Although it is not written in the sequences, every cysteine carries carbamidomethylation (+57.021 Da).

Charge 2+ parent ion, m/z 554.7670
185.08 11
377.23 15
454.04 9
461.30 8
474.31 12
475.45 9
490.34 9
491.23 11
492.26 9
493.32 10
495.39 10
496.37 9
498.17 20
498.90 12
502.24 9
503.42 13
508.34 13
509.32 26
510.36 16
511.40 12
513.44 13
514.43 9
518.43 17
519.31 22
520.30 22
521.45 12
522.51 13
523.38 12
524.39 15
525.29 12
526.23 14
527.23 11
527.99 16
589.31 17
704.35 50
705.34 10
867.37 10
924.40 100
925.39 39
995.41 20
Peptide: IAGYDDAQQK
Estimated probability: 99%
Competing matches: none found
Chemical formula: C47H73N13O18
Monoisotopic mass: 1107.5197 Da
Precursor error: -0.2 ppm
Explained intensity: 47%
Cleavages seen: 6 of 9
Protein match: Fatty acyl CoA synthetase 2 (TCDM_06209, V5AX22)
Location: 50-59
Taxon: Trypanosoma cruzi
Order taken from the database: A7-K10
Ions assigned:
y4 474.31
y5 589.31
y6 704.35
y7 867.37
y8 924.40
y9 995.41
b2 185.08
b5 520.30
b5-H2O 502.24
a4 377.23
y6 iso1 705.34
y8 iso1 925.39

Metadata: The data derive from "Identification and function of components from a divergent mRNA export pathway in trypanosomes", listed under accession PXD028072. Sample source (organism): Trypanosoma cruzi Dm28c. The digesting enzyme was trypsin. Acquisition was done on LTQ Orbitrap XL ETD. MS2 resolution: low (0.5 m/z tolerance).